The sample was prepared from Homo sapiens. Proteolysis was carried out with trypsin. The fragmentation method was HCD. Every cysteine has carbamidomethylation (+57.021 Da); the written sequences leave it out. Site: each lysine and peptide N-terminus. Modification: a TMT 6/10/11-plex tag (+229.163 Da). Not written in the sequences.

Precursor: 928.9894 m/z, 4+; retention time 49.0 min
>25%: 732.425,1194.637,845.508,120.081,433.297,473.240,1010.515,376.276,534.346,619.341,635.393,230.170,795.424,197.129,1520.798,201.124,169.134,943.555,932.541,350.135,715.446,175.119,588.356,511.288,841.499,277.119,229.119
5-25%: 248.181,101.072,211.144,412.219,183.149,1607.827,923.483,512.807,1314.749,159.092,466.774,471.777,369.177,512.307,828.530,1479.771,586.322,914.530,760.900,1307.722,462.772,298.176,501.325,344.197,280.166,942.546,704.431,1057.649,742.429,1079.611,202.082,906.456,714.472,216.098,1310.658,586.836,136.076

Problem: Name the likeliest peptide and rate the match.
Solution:
#1 FGGQLLSFDIGDQPVFEIPLSNVSQCTTGK, 99%

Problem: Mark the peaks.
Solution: y1 at 376.276, y2 at 433.297, y3 at 534.346, y4 at 635.393, y5 at 795.424, y6 at 923.483, y7 at 1010.515, y10 at 1310.658, y12 at 1520.798, y12++ at 760.900, b4 at 619.341, b5 at 732.425, b6 at 845.508, b7 at 932.541, b8 at 1079.611, b9 at 1194.637, b10 at 1307.722, b12 at 1479.771, b13 at 1607.827, y6-NH3 at 906.456, b7-H2O at 914.530, a5 at 704.431, internal PV-CO at 169.134, internal IP-CO at 183.149, internal PV at 197.129, internal LS at 201.124, internal SN at 202.082, internal IP at 211.144, internal SQ at 216.098, internal DI at 229.119, internal FE at 277.119, internal PLS-H2O at 280.166, internal PLS at 298.176, internal PVF at 344.197, internal SFD at 350.135, internal PLSN at 412.219, internal PVFE at 473.240, internal PLSNV at 511.288, internal PVFEI at 586.322, Q immonium at 101.072, F immonium at 120.081, intact tag at 230.170